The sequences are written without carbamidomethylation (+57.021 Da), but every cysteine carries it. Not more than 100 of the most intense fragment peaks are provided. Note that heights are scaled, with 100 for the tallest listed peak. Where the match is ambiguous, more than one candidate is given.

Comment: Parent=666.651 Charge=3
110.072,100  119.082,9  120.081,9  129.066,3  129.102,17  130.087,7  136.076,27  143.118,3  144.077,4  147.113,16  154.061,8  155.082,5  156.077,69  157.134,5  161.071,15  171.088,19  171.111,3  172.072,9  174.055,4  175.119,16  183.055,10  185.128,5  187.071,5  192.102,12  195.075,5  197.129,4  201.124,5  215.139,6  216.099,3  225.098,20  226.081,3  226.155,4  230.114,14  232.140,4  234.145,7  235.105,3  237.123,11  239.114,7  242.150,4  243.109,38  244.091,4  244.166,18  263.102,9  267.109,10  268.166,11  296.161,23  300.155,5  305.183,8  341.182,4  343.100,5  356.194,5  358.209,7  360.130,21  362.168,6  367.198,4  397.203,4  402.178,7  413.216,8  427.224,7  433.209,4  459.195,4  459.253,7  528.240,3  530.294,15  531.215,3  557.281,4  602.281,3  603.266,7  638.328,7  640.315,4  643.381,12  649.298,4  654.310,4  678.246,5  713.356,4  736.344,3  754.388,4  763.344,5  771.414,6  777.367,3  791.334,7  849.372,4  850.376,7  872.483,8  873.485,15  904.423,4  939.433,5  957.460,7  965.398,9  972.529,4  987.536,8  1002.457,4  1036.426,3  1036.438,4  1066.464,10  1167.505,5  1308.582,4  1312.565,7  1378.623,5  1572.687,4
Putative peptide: YTHEM[Oxidation]ILHSSDIQALSH (prob. 99%)
Monoisotopic mass: 1996.9313 Da
Cleavages seen: 10 of 16
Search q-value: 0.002
Cleavage: one end was not made by the enzyme
Order taken from the database: Y1-H3, S9-Q13
What each peak is:
ion	m/z
y1	156.08
y2	243.11
y3	356.19
y4	427.22
y9	957.46
b3	402.18
b4	531.22
b5	678.25
b6	791.33
b7	904.42
y2-H2O	225.10
b11-H2O	1312.57
b13-H2O++	777.37
a2	237.12
a6	763.34
Imm-H	110.07
Imm-Y	136.08

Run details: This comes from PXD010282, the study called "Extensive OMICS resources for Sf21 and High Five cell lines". Species listed for the study: Spodoptera frugiperda and Trichoplusia ni. Sample conditions: strain: Sf21; material: cells; extract: tryptic peptides, high pH reversed-phase prefractionated; method: MaxQuant Andromeda peak list, HCD FTMS. enzyme=trypsin. Fragments with a clear isotope pattern were recalculated as singly charged ions.